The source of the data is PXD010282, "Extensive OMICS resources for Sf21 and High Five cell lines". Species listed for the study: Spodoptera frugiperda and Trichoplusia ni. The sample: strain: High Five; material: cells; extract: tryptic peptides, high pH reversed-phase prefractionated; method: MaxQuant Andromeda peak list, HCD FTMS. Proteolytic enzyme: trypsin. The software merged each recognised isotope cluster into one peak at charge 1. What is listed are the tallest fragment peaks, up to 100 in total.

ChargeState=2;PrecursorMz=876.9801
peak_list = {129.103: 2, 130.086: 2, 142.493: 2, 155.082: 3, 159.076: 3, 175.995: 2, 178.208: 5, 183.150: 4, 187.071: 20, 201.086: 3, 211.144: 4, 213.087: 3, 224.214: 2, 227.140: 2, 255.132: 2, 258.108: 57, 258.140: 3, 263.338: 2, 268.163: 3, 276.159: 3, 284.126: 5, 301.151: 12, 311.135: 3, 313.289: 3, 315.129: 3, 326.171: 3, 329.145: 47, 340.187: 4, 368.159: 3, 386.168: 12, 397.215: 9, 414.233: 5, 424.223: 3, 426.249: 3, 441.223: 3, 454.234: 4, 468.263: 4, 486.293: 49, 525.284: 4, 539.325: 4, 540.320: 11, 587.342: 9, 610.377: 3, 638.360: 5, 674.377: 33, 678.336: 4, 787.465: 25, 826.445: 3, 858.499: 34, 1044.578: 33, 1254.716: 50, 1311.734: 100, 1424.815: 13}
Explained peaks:
276.159	y2 +EK
486.293	y4 +PL
587.342	y5 +T
674.377	y6 +S
787.465	y7 +I
858.499	y8 +A
1044.578	y9 +W
1254.716	y11 +PL
1311.734	y12 +G
1424.815	y13 +I
187.071	b2 +GE
258.108	b3 +A
329.145	b4 +A
129.103	y1-H2O
130.086	y1-NH3
258.140	y2-H2O
311.135	b4-H2O
424.223	b5-H2O
159.076	a2
301.151	a4
155.082	int(GP)
183.150	int(PL-CO)
201.086	int(EA)
211.144	int(PL)
340.187	int(PLE)
468.263	int(PLWA)
Ranked matches:
- GEAAIGPLWAISTPLEK - 99%
Elemental formula: C81H129N19O24
Calculated monoisotopic mass: 1751.9458 Da
Error: -0.1 ppm
Bonds covered: 12 of 16
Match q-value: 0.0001
Protein's organism: Trichoplusia ni
Stretches of unproven order: G1-E2, P7-L8, P14-L15, E16-K17